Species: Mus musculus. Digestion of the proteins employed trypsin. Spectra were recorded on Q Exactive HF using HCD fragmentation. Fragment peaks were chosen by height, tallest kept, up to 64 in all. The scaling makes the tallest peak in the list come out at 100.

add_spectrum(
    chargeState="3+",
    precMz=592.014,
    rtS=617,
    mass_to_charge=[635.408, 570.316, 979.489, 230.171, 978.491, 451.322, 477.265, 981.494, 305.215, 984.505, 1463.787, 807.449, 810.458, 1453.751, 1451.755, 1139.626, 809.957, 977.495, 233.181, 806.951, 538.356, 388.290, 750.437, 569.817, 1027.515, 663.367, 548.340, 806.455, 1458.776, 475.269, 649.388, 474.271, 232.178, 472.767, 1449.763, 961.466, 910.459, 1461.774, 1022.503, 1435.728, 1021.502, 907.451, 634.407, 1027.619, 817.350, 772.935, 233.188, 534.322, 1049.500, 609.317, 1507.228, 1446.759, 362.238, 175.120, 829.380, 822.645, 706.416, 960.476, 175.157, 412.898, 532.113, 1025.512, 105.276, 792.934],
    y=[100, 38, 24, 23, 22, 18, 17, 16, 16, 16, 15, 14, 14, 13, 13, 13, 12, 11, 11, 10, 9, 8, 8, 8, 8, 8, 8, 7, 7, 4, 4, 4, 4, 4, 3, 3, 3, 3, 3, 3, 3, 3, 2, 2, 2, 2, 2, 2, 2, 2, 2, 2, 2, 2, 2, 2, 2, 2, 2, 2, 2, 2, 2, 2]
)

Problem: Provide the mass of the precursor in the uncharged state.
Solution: 1773.020 Da, which is the difference m/z − 1.00728 multiplied by 3.

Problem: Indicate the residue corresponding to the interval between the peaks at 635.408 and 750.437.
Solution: Gap 115.029: aspartate (D), residue mass 115.027.

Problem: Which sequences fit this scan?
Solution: [TMTpro]-GDDK[TMTpro]DPSK[TMTpro]
Estimated confidence: confident, 99%
Close rivals: n/a

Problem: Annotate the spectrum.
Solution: 635.408 y3, 570.316 b5(2+), 451.322 y1, 477.265 b2, 305.215 cleaved tag, 1139.626 b5, 538.356 y2, 750.437 y4, 663.367 int DDK[TMTpro], 649.388 y6(2+), 362.238 b1

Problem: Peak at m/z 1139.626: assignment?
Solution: The peak at m/z 1139.626 is the ion b5, which here means the first 5 residues (GDDKD), charge 1+.